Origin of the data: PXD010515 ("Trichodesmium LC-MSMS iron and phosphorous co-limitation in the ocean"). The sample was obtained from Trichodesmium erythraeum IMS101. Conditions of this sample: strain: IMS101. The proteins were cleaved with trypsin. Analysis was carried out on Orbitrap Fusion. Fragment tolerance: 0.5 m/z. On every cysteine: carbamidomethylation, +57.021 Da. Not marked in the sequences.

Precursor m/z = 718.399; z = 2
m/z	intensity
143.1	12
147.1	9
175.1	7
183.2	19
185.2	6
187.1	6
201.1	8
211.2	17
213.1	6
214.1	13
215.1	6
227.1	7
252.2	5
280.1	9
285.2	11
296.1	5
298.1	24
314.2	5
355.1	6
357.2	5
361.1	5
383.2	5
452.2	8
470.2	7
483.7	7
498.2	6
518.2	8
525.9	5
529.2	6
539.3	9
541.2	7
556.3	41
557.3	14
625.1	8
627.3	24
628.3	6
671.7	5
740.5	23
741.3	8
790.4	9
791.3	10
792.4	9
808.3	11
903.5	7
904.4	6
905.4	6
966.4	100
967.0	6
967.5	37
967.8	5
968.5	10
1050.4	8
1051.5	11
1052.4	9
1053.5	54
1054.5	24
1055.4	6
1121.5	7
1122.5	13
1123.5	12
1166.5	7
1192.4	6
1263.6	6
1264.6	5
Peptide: ATPLSPELAPGQVR
Probability: 0.99
Modified residues: none; Molecular formula: C63H106N18O20; Calculated monoisotopic mass: 1434.7831 Da; Explained intensity: 47%; Bonds covered: 8 of 13; Protein: Twitching motility protein (Tery_4672, Q10VT4); Species: Trichodesmium erythraeum; Stretches of unproven order: A1-T2, P6-E7, P10-V13
Labelled peaks:
143.1	12	?
147.1	9	?
175.1	7	y1
183.2	19	?
185.2	6	?
187.1	6	?
201.1	8	?
211.2	17	?
213.1	6	?
214.1	13	?
215.1	6	?
227.1	7	?
252.2	5	b3-H2O
280.1	9	?
285.2	11	?
296.1	5	?
298.1	24	?
314.2	5	?
355.1	6	a4
357.2	5	?
361.1	5	?
383.2	5	b4
452.2	8	b5-H2O
470.2	7	b5
483.7	7	y9(2+)
498.2	6	?
518.2	8	?
525.9	5	?
529.2	6	?
539.3	9	a6 or y5-NH3
541.2	7	?
556.3	41	y5
557.3	14	y5 iso1
625.1	8	?
627.3	24	y6
628.3	6	y6 iso1
671.7	5	?
740.5	23	y7
741.3	8	y7 iso1
790.4	9	?
791.3	10	?
792.4	9	?
808.3	11	?
903.5	7	?
904.4	6	?
905.4	6	?
966.4	100	y9
967.0	6	?
967.5	37	?
967.8	5	?
968.5	10	?
1050.4	8	?
1051.5	11	?
1052.4	9	?
1053.5	54	y10
1054.5	24	y10 iso1
1055.4	6	?
1121.5	7	?
1122.5	13	?
1123.5	12	?
1166.5	7	y11
1192.4	6	?
1263.6	6	y12
1264.6	5	y12 iso1